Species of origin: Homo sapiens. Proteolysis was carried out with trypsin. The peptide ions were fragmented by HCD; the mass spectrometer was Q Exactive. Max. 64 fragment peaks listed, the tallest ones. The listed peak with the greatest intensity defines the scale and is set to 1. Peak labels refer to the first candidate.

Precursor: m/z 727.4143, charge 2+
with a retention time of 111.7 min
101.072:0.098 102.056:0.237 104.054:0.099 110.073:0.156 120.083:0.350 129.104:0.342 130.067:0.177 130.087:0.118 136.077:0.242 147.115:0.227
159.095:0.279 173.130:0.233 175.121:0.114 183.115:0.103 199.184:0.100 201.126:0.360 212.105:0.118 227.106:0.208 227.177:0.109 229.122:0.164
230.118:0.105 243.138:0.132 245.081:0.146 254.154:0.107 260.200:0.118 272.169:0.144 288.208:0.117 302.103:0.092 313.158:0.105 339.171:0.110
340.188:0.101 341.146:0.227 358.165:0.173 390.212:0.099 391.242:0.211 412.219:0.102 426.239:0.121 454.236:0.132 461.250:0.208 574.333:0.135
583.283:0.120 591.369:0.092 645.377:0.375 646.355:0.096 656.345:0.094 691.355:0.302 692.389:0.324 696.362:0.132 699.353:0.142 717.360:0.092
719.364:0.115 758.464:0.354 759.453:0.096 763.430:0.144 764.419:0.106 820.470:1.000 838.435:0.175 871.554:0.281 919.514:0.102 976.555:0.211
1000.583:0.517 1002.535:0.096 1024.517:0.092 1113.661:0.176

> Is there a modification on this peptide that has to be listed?
No reportable modification.

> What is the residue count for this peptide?
15 residues long.

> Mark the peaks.
m/z 175.12: y1+ +R
m/z 390.21: y4+ +TGG
m/z 461.25: y5+ +A
m/z 574.33: y6+ +I
m/z 645.38: y7+ +A
m/z 758.46: y8+ +I
m/z 871.55: y9+ +L
m/z 1000.58: y10+ +E
m/z 1113.66: y11+ +I
m/z 212.11: b3+ +GGP
m/z 341.15: b4+ +E
m/z 454.24: b5+ +I
m/z 583.28: b6+ +E
m/z 696.36: b7+ +L
m/z 426.24: a5+
m/z 340.19: internal PEI
m/z 102.06: Imm-E

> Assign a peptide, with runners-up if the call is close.
GGPEIELIAIATGGR 99%

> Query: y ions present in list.
y1, y4, y5, y6, y7, y8, y9, y10 and y11.

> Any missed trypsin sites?
Zero missed sites.

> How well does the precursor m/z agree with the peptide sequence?
The theoretical value, m/z 727.4041, yields a relative error of +14.0 ppm.